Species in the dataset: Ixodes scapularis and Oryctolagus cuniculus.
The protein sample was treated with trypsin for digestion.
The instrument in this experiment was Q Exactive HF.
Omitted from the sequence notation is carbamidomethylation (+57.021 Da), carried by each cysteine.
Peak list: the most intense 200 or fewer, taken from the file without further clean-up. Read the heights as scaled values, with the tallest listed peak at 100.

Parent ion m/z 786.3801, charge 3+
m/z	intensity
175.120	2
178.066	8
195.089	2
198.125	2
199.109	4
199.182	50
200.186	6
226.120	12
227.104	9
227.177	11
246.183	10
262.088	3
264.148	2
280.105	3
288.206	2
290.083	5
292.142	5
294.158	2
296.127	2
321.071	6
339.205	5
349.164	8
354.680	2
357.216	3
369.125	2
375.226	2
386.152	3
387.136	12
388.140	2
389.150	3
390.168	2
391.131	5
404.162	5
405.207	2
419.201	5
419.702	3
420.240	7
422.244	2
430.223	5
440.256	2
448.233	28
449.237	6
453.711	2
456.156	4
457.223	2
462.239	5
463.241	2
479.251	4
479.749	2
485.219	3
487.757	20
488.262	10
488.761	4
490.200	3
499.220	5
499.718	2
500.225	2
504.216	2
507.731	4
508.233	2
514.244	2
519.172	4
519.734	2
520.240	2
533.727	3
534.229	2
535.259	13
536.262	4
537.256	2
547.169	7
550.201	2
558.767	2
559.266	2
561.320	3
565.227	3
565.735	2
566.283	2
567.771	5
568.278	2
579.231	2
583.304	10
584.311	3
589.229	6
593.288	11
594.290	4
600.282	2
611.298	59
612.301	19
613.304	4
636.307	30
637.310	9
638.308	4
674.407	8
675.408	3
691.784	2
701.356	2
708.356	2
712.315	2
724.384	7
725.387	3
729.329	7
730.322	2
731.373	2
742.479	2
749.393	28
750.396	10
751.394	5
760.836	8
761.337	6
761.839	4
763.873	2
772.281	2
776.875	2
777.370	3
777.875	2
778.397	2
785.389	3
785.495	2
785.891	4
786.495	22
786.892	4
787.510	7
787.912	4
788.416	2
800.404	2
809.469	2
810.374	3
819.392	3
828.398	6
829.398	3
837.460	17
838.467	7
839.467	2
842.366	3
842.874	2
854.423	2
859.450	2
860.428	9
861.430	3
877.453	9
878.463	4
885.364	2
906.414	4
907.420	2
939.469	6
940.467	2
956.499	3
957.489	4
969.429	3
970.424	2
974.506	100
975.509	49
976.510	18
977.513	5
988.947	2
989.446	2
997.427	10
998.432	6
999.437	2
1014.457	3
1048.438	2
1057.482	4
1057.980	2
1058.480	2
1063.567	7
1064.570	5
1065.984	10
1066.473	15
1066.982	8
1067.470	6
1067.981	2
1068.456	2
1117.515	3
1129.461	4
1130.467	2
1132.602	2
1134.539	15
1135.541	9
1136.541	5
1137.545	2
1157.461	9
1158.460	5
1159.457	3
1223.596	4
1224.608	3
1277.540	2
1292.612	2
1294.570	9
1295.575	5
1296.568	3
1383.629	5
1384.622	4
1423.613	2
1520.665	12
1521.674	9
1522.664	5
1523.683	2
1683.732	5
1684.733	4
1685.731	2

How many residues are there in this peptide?
It has 20 residues.

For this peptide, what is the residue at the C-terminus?
Residue: lysine (K).

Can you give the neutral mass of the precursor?
Take the m/z, subtract 1.00728, multiply what remains by 3, and you get 2356.118 Da.

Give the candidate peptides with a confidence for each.
LIPGHGVYPECCPQLTCEVK [99%]

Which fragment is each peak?
- y(8), 974.506
- internal PGHGVY, 611.298
- a(2), 199.182
- y(8) M+1, 975.509
- y(5), 636.307
- internal PGHGV, 448.233
- y(6), 749.393
- y(8)++, 487.757
- internal PGHGVY M+1, 612.301
- y(8) M+2, 976.510
- y(9), 1134.539
- y(4), 535.259
- internal PEC, 387.136
- internal PQ, 226.120
- y(12), 1520.665
- b(2), 227.177
- y(2), 246.183
- y(18)++, 1065.984
- y(8)++ M+1, 488.262
- y(6) M+1, 750.396
- internal PE, 227.104
- y(12) M+1, 1521.674
- y(7), 877.453
- y(5) M+1, 637.310
- y(9) M+1, 1135.541
- y(10), 1294.570
- y(7)-NH3, 860.428
- y(12)++, 760.836
- b(7), 674.407
- internal PGHG, 349.164
- b(10), 1063.567
- internal PECC, 547.169
- internal PQLTCE, 729.329
- internal PGHGV M+1, 449.237
- y(12)++ M+1, 761.337
- internal CC, 321.071
- a(2) M+1, 200.186
- y(10) M+1, 1295.575
- internal PGH, 292.142
- internal PQL, 339.205
- y(6) M+2, 751.394
- y(8) M+3, 977.513
- internal EC, 290.083
- internal TCE, 391.131
- y(9)++, 567.771
- b(10) M+1, 1064.570
- b(12), 1383.629
- y(13), 1683.732
- y(9) M+2, 1136.541
- y(7)-H2O++, 430.223
- internal PE-CO, 199.109
- internal PGHGVY M+2, 613.304
- b(11), 1223.596
- y(4) M+1, 536.262
- y(13) M+1, 1684.733
- y(8)++ M+2, 488.761
- y(12)++ M+2, 761.839
- y(7) M+1, 878.463
- b(12) M+1, 1384.622
- y(5) M+2, 638.308
- y(10) M+2, 1296.568
- y(3)-H2O, 357.216
- internal TCEV, 490.200
- y(7)-NH3 M+1, 861.430
- internal CPQ, 386.152
- y(9)-NH3, 1117.515
- y(8)-H2O, 956.499
- b(7) M+1, 675.408
- internal CEV, 389.150
- y(13)++, 842.366
- internal TC, 262.088
- b(11) M+1, 1224.608
- internal PECCPQ, 772.281
- internal PQLT, 440.256
- y(16)++ M+1, 989.446
- internal HGVY, 457.223
- y(11), 1423.613
- y(13) M+2, 1685.731
- internal PEC M+1, 388.140
- y(16)++, 988.947
- internal LTCE, 504.216
- y(3), 375.226
- y(10)-NH3, 1277.540
- y(13)++ M+1, 842.874
- y(9) M+3, 1137.545
- internal PEC-H2O, 369.125
- internal PQ-CO, 198.125
- internal GH, 195.089
- internal YPEC, 550.201
- y(9)-H2O++, 558.767
- internal HGV, 294.158
- y(9)-H2O++ M+1, 559.266
- internal PQLTC, 600.282
- y(11)++, 712.315
- internal YPE, 390.168

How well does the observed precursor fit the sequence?
The error is +7.2 ppm relative to the theoretical m/z of 786.3744.

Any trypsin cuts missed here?
No site was missed.